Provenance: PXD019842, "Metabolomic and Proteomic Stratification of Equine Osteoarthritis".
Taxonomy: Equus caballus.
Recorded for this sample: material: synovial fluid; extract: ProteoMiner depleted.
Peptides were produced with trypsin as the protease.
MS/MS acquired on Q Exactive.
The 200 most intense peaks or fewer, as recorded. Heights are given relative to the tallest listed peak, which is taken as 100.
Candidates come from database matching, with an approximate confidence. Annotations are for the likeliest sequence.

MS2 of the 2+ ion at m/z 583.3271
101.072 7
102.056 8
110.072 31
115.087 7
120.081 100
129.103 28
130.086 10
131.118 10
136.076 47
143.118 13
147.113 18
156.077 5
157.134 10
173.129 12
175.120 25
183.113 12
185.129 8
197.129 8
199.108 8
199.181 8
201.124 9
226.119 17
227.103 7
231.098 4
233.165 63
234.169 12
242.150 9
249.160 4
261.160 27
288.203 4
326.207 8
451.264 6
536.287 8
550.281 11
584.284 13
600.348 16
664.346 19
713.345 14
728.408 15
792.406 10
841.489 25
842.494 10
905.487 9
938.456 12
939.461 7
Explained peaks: 175.12 y1, 288.20 y2, 536.29 y4, 664.35 y5, 792.41 y6, 905.49 y7, 261.16 b2, 600.35 y5-CH4SO, 728.41 y6-CH4SO, 841.49 y7-CH4SO, 233.17 a2, 101.07 immonium Q, 120.08 immonium F, 234.17 a2 isotope, 842.49 y7-CH4SO isotope
Likeliest peptide: FLLQQTM[Oxidation]LR (confident)
Chemical formula: C52H88N14O14S | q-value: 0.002 | Protein: Lactoylglutathione lyase (GLO1, A0A9L0SIU8) | Position in protein: 38-46 | Taxon: Equus caballus | Precursor neutral mass: 1164.640 Da | Specificity: one end was not made by the enzyme | Order taken from the database: F1-L2, T6-M7